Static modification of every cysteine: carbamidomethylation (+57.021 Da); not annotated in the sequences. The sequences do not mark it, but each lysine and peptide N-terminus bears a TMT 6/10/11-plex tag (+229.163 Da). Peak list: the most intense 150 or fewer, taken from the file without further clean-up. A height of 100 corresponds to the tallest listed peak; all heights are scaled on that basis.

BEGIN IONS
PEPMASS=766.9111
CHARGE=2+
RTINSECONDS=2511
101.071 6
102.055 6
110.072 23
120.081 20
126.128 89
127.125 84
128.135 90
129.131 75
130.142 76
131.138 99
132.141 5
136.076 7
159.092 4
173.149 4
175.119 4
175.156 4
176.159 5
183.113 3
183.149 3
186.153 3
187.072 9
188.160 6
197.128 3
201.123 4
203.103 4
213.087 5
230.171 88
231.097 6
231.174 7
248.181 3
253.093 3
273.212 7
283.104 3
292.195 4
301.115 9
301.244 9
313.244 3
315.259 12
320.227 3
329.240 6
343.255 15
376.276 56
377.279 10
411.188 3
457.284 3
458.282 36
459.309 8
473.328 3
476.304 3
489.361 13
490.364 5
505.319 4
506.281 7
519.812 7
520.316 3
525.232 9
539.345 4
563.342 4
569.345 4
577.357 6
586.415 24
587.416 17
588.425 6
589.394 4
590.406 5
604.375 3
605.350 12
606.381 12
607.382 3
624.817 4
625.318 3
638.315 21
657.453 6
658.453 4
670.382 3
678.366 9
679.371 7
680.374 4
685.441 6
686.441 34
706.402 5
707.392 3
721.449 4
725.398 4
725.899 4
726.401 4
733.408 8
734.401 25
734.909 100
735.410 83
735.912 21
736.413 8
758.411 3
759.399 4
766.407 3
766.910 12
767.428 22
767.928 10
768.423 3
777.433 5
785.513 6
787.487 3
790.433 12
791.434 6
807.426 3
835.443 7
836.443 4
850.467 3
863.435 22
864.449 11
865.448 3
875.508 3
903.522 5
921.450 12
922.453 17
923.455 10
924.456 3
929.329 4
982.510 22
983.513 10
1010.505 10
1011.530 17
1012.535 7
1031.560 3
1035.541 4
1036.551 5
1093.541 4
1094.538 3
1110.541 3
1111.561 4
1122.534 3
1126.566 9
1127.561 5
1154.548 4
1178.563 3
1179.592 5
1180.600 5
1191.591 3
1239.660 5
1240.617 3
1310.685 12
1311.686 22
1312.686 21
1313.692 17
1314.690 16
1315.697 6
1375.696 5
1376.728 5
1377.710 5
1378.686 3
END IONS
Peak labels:
mz,ion
376.276,y1
670.382,y3
343.255,b1
458.282,b2
605.350,b3
863.435,b5
1010.505,b6
506.281,y2-17
606.381,y3-64
1011.530,y6-64
1126.566,y7-64
1093.541,b7-64
315.259,a1
577.357,a3
835.443,a5
982.510,a6
734.909,p-64^2
766.910,p^2
102.055,Imm-E
120.081,Imm-F
230.171,intact tag
126.128,reporter
127.125,reporter
128.135,reporter
129.131,reporter
130.142,reporter
131.138,reporter
132.141,reporter M+1
231.174,intact tag M+1
377.279,y1 M+1
607.382,y3-64 M+1
735.410,p-64^2 M+1
735.912,p-64^2 M+2
736.413,p-64^2 M+3
836.443,a5 M+1
983.513,a6 M+1
1012.535,y6-64 M+1
1094.538,b7-64 M+1
1127.561,y7-64 M+1
Proposed peptides:
* LDFEEFM[Oxidation]K (confidence 0.99)
Mods: oxidation on M7; Molecular formula: C65[13C]8H111N11[15N]2O20S; Calculated monoisotopic mass: 1531.7998 Da; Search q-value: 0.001; Organism: Homo sapiens; Order not shown by the fragments: none

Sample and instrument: The specimen is from Homo sapiens. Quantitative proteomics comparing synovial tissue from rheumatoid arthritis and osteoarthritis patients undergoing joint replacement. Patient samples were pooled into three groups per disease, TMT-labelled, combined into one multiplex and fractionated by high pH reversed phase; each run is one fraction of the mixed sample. Conditions of this sample: run type: fraction series; material: synovial tissue; mixed groups: rheumatoid arthritis pools and osteoarthritis pools; extract: high pH reversed-phase peptide fraction. Digested with trypsin. Precursors were fragmented using HCD; instrument: Q Exactive.